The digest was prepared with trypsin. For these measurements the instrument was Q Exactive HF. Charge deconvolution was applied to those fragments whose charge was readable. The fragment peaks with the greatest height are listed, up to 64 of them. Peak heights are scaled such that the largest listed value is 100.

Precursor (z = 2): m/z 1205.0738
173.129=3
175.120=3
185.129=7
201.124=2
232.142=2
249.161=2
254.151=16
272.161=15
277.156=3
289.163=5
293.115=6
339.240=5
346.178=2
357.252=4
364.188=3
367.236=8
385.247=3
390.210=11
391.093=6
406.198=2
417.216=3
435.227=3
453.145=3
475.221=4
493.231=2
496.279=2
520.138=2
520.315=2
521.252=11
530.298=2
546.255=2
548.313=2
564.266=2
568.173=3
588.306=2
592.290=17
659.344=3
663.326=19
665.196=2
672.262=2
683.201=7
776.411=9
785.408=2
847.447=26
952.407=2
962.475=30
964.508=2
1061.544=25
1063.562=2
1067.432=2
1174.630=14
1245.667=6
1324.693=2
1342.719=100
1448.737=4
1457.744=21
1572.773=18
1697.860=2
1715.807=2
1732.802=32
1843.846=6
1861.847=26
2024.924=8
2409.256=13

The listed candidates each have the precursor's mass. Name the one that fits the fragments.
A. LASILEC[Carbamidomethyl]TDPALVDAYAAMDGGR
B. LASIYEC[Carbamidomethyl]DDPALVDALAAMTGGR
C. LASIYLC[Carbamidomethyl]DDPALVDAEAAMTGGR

Option: B; peptide: LASIYEC[Carbamidomethyl]DDPALVDALAAMTGGR.

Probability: 99%
Peak identities: 175.120: y1 | 232.142: y2 | 289.163: y3 | 390.210: y4 | 521.252: y5 | 592.290: y6 | 663.326: y7 | 776.411: y8 | 847.447: y9 | 962.475: y10 | 1061.544: y11 | 1174.630: y12 | 1245.667: y13 | 1342.719: y14 | 1457.744: y15 | 1572.773: y16 | 1732.802: y17 | 1861.847: y18 | 2024.924: y19 | 185.129: b2 | 272.161: b3 | 385.247: b4 | 548.313: b5 | 952.407: b8 | 1067.432: b9 | 1843.846: y18-H2O | 254.151: b3-H2O | 367.236: b4-H2O | 530.298: b5-H2O | 659.344: b6-H2O | 357.252: a4 | 520.315: a5 | 173.129: SI-CO internal | 201.124: SI internal | 249.161: IY-CO internal | 277.156: IY internal | 293.115: YE internal | 346.178: SIY-H2O internal | 364.188: SIY internal | 391.093: C[Carbamidomethyl]DD internal | 406.198: IYE internal | 435.227: ASIY internal | 453.145: YEC[Carbamidomethyl] internal | 493.231: SIYE internal | 496.279: PALVD internal | 520.138: EC[Carbamidomethyl]DD internal | 568.173: YEC[Carbamidomethyl]D internal